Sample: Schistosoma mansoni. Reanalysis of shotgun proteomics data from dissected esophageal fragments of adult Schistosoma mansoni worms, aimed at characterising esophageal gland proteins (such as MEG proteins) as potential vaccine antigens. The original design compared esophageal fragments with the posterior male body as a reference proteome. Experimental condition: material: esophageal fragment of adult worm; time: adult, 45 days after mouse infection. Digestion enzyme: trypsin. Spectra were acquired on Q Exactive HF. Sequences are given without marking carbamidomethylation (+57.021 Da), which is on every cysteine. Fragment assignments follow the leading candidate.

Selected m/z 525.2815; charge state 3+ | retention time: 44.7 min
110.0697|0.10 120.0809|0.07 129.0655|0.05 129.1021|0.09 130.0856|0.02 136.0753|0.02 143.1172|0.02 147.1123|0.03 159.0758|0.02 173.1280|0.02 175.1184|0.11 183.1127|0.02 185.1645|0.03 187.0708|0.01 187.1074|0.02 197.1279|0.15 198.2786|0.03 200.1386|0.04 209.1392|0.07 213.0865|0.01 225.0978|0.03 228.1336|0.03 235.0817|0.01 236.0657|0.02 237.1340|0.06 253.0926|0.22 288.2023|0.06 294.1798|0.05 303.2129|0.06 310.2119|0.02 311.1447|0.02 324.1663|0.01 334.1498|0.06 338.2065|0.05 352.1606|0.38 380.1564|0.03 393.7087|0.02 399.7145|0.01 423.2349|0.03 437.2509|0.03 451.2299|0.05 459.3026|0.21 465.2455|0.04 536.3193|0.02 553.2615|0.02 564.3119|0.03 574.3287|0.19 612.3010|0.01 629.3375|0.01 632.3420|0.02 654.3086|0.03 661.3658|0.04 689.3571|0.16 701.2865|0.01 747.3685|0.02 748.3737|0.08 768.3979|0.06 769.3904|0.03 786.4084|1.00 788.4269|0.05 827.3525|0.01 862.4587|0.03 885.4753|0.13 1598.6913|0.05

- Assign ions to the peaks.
  786.4084: y7, 352.1606: int(VDH), 253.0926: int(DH), 459.3026: y4, 574.3287: y5, 689.3571: b6, 197.1279: a2, 885.4753: b8, 175.1184: y1, 110.0697: imm H, 209.1392: int(HV-CO), 237.1340: int(HV), 768.3979: y7-H2O, 303.2129: y2, 788.4269: b7, 451.2299: int(VDHV), 338.2065: b3, 661.3658: a6, 465.2455: int(IVDH), 225.0978: int(DH-CO), 393.7087: y7(2+), 310.2119: a3, 213.0865: int(PD), 612.3010: int(PDDGVK)

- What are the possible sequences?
  [Gln->pyro-Glu]-QIIVDHVPDDGVKR [near certain]

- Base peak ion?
  Ion y7 is the peak at m/z 786.4084: the last 7 residues (PDDGVKR), charge 1+.

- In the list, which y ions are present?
  y1, y2, y4, y5 and y7.

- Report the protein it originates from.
  Basement membrane-specific heparan sulfate proteoglycan core protein (A0A5K4F322), residues 376 to 389 (not unique: other genes encoding it, 1).